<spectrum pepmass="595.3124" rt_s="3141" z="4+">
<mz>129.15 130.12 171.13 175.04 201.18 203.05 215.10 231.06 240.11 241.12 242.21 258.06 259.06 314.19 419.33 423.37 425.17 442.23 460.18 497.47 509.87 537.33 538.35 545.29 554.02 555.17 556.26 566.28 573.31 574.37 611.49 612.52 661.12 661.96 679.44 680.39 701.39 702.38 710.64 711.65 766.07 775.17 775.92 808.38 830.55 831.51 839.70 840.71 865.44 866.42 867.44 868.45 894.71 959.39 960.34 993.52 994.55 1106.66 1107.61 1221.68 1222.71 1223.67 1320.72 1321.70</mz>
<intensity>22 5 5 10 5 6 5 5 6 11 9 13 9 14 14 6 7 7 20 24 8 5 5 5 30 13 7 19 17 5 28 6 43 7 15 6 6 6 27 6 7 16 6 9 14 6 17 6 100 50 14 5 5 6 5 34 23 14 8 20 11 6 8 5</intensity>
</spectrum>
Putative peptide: TTEQLQEEVVDLKGELFMLR 99%
Formula: C104H172N26O35S
Intensity explained: 75%
Precursor neutral mass: 2377.220 Da
Stretches of unproven order: E3-Q4, M18-L19
Peak identities:
175.04 y1
203.05 b2
314.19 b3-H2O
419.33 y3
442.23 b4-H2O
460.18 b4
497.47 y8++
545.29 a5
554.02 y9++
566.28 y4
573.31 b5
574.37 b5 isotope
611.49 y10++
661.12 y11++
679.44 y5
680.39 y5 isotope
701.39 b6
710.64 y12++
766.07 y13-H2O++
775.17 y13++
808.38 y6
830.55 b7 or y14-H2O++
839.70 y14++
865.44 y7
866.42 y7 isotope
959.39 b8
960.34 b8 isotope
993.52 y8
994.55 y8 isotope
1106.66 y9
1107.61 y9 isotope
1221.68 y10
1222.71 y10 isotope
1320.72 y11
1321.70 y11 isotope

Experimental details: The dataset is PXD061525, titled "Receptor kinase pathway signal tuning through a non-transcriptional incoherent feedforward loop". Organism(s): Arabidopsis thaliana. The study asks how CLE45 peptide signalling through the receptor kinase BAM3 regulates its downstream effector MAKR5 in Arabidopsis vascular development. MAKR5-GFP was immunoprecipitated from wild-type or bam3-2 backgrounds after mock or CLE45 treatment in three experiments (roots, seedlings, VISUAL-assay cotyledons). Interactors and MAKR5 phosphorylation were analysed by LC-MS/MS. Recorded for this sample: treatment: CLE45 peptide; material: roots; dose: 20 nM; time: 3 h treatment; extract: anti-GFP immunoprecipitate, gel lane 15-250 kDa. Digested with trypsin. Analysis was carried out on Orbitrap Fusion. Low-resolution MS/MS; allow 0.5 m/z on fragment masses.